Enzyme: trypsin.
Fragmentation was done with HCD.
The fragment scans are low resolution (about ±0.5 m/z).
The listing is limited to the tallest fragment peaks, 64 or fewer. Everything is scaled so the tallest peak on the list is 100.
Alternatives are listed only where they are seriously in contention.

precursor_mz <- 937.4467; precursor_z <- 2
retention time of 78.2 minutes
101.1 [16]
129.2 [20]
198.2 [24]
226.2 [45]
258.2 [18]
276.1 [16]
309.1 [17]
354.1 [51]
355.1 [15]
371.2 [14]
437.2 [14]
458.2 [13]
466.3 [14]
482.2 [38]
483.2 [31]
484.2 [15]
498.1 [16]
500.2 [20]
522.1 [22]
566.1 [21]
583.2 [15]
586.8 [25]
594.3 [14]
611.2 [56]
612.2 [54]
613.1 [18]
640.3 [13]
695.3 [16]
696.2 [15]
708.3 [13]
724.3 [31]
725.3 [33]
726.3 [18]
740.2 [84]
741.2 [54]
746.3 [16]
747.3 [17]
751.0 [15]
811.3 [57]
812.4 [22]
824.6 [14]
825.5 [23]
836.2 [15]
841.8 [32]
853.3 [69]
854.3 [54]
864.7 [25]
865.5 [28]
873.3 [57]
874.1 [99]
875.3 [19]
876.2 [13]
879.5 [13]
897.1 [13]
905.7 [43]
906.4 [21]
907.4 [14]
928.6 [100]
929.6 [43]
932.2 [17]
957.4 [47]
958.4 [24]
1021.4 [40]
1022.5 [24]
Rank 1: (+57.02)-APQQEELPLSSDM(+15.99)VEK
How sure: 90%
Elemental formula: C78H128N20O31S
Theoretical neutral mass: 1872.8775 Da
Mass error: +0.7 ppm
Explained intensity: 43%
Bonds covered: 11 of 15
Explained peaks: {"276.1": "y2", "522.1": "y4", "724.3": "y6", "811.3": "y7", "1021.4": "y9", "873.3": "y15++", "226.2": "b2", "354.1": "b3", "482.2": "b4", "611.2": "b5", "740.2": "b6", "853.3": "b7", "906.4": "y8-H2O", "101.1": "a1", "198.2": "a2", "583.2": "a5", "928.6": "parent-H2O++", "355.1": "b3 isotope", "812.4": "y7 isotope", "1022.5": "y9 isotope"}